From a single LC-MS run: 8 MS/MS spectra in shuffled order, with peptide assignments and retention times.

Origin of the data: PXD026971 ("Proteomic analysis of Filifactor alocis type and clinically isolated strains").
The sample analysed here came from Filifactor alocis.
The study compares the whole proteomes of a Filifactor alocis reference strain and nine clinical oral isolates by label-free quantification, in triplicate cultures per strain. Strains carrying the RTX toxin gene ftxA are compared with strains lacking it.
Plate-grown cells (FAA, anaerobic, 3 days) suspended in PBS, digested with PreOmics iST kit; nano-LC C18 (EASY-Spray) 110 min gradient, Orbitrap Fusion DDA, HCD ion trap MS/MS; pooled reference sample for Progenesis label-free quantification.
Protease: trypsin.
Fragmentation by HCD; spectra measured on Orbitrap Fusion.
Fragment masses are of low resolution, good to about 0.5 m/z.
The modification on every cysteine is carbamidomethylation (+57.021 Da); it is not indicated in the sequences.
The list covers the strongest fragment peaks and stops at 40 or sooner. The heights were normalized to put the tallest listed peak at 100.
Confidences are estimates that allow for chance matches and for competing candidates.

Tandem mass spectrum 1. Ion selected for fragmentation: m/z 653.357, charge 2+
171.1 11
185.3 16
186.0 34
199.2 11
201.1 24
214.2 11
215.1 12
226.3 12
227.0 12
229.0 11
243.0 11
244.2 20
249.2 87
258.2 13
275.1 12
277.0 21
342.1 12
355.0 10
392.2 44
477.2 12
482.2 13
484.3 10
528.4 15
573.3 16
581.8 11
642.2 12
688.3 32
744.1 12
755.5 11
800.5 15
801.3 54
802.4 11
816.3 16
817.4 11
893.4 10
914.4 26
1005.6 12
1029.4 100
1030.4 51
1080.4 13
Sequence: YIDLLDNAIQK - 99%
Peaks accounted for: 275.1 y2+, 573.3 y5+, 688.3 y6+, 801.3 y7+, 914.4 y8+, 1029.4 y9+, 277.0 b2+, 392.2 b3+, 249.2 a2+, 477.2 a4+, 802.4 y7+ M+1, 1030.4 y9+ M+1
RT: 76.6 min

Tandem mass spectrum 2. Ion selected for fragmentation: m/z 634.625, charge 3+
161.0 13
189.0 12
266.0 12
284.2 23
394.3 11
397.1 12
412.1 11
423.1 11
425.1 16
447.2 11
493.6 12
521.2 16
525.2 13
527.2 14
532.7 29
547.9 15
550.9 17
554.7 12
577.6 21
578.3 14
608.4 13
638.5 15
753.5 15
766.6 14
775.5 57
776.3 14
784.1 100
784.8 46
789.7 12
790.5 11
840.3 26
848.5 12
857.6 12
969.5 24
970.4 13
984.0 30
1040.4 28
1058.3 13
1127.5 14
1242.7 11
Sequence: TSM[+15.9949]PNNNSAESDLIQHK - 99%
Peaks accounted for: 284.2 y2+, 412.1 y3+, 525.2 y4+, 638.5 y5+, 753.5 y6+, 840.3 y7+, 969.5 y8+, 1040.4 y9+, 521.2 y9++, 1127.5 y10+, 784.1 y14++, 857.6 y15++, 189.0 b2+, 848.5 y15-H2O++, 161.0 a2+, 775.5 b7+ or y14-NH3++, 970.4 y8+ M+1
RT: 35.2 min

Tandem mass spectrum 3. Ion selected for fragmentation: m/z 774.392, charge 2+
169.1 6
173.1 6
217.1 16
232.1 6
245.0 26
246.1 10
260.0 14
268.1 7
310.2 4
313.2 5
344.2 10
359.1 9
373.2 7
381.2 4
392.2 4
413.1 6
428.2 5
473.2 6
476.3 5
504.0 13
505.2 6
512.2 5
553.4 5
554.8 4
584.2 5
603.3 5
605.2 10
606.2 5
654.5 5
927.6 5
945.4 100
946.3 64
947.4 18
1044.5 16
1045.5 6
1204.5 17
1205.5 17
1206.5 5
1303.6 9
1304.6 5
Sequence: IMVCVPSGVTEVEK - 99%
Peaks accounted for: 605.2 y5+, 381.2 y7++, 945.4 y9+, 473.2 y9++, 1204.5 y11+, 1303.6 y12+, 245.0 b2+, 344.2 b3+, 603.3 b5+, 927.6 y9-H2O+, 217.1 a2+, 476.3 a4+, 504.0 y4+ or b4+, 1044.5 y10+ or b10+, 606.2 y5+ M+1, 946.3 y9+ M+1, 1304.6 y12+ M+1
RT: 67.9 min

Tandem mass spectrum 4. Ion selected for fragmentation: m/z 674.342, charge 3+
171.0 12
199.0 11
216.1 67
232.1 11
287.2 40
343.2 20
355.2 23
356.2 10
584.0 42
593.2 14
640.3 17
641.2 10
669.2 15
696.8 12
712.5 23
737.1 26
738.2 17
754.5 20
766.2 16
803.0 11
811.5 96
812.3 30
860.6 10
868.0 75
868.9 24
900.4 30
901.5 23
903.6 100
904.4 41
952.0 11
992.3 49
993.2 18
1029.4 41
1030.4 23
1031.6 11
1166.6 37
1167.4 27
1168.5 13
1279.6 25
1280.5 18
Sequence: TNALNDILHEYGSYVVGR - 99%
Peaks accounted for: 232.1 y2+, 593.2 y5+, 737.1 y7+, 900.4 y8+, 1029.4 y9+, 1166.6 y10+, 584.0 y10++, 1279.6 y11+, 640.3 y11++, 696.8 y12++, 754.5 y13++, 811.5 y14++, 868.0 y15++, 903.6 y16++, 216.1 b2+, 287.2 b3+, 992.3 b9+, 199.0 b2-NH3+, 993.2 b9+ M+1, 1030.4 y9+ M+1, 1167.4 y10+ M+1, 1280.5 y11+ M+1
RT: 88.4 min

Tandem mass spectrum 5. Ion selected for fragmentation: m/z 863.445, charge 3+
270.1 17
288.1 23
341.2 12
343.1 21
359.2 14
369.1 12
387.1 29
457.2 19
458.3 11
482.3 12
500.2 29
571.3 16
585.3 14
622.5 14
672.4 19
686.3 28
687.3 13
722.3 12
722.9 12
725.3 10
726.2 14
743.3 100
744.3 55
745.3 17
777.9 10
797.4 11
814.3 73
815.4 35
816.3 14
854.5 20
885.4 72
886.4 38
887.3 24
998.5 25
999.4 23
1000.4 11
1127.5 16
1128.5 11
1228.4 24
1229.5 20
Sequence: ESAVIATNTSSLSVTEIAAGTQNPAR - 99%
Peaks accounted for: 343.1 y3+, 457.2 y4+, 585.3 y5+, 686.3 y6+, 743.3 y7+, 814.3 y8+, 885.4 y9+, 998.5 y10+, 1127.5 y11+, 1228.4 y12+, 288.1 b3+, 387.1 b4+, 500.2 b5+, 571.3 b6+, 672.4 b7+, 725.3 y7-H2O+, 726.2 y7-NH3+, 797.4 y8-NH3+, 270.1 b3-H2O+, 369.1 b4-H2O+, 482.3 b5-H2O+, 722.3 b15-H2O++, 687.3 y6+ M+1, 744.3 y7+ M+1, 815.4 y8+ M+1, 886.4 y9+ M+1, 1128.5 y11+ M+1, 1229.5 y12+ M+1
RT: 76.2 min

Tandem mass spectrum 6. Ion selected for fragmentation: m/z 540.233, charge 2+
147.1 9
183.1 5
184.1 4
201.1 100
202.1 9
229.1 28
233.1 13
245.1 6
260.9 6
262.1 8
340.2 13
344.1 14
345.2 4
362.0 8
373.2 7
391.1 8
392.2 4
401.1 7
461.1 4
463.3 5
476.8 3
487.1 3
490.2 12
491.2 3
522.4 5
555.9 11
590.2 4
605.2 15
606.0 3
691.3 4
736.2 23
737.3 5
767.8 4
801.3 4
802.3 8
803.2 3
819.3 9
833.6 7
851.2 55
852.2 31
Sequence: DLDMDVEDK - 99%
Peaks accounted for: 147.1 y1+, 262.1 y2+, 391.1 y3+, 490.2 y4+, 605.2 y5+, 736.2 y6+, 851.2 y7+, 229.1 b2+, 344.1 b3+, 590.2 b5+, 245.1 y2-NH3+, 373.2 y3-H2O+, 201.1 a2+, 491.2 y4+ M+1, 737.3 y6+ M+1, 852.2 y7+ M+1
RT: 54.2 min

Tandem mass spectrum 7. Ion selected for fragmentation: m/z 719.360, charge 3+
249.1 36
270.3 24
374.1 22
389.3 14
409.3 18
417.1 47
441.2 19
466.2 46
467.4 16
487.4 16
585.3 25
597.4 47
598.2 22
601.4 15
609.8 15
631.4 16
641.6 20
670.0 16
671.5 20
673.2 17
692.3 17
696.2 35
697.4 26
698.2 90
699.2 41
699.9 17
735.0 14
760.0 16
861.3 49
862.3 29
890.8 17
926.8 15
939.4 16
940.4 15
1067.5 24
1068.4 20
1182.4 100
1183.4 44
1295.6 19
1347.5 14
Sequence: IM[+15.9949]GVPAIYIDEELVMGFDK - 99%
Peaks accounted for: 409.3 y3+, 466.2 y4+, 597.4 y5+, 696.2 y6+, 1067.5 y9+, 1182.4 y10+, 1295.6 y11+, 417.1 b4+, 585.3 b6+, 698.2 b7+, 861.3 b8+, 609.8 b11++, 1347.5 b12+, 467.4 y4+ M+1, 598.2 y5+ M+1, 699.2 b7+ M+1, 862.3 b8+ M+1, 1068.4 y9+ M+1, 1183.4 y10+ M+1
RT: 105.4 min

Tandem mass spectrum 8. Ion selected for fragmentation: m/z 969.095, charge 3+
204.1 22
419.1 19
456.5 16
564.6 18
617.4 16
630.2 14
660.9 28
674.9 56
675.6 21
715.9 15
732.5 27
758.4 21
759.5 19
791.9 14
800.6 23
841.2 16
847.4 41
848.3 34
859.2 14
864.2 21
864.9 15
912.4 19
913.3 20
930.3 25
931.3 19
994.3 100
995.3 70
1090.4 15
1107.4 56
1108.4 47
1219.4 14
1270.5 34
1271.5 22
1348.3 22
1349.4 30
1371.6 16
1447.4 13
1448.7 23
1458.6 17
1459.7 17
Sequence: VFMHDGATACEEVSTYLFDDEGNLGK - 99%
Peaks accounted for: 204.1 y2+, 617.4 y6+, 732.5 y7+, 847.4 y8+, 994.3 y9+, 1107.4 y10+, 1270.5 y11+, 1371.6 y12+, 1458.6 y13+, 630.2 b5+, 758.4 b7+, 859.2 b8+, 930.3 b9+, 1090.4 b10+, 1219.4 b11+, 1348.3 b12+, 674.9 b12++, 1447.4 b13+, 841.2 b8-H2O+, 912.4 b9-H2O+, 931.3 b9+ M+1, 995.3 y9+ M+1, 1108.4 y10+ M+1, 1271.5 y11+ M+1, 1459.7 y13+ M+1
RT: 84.8 min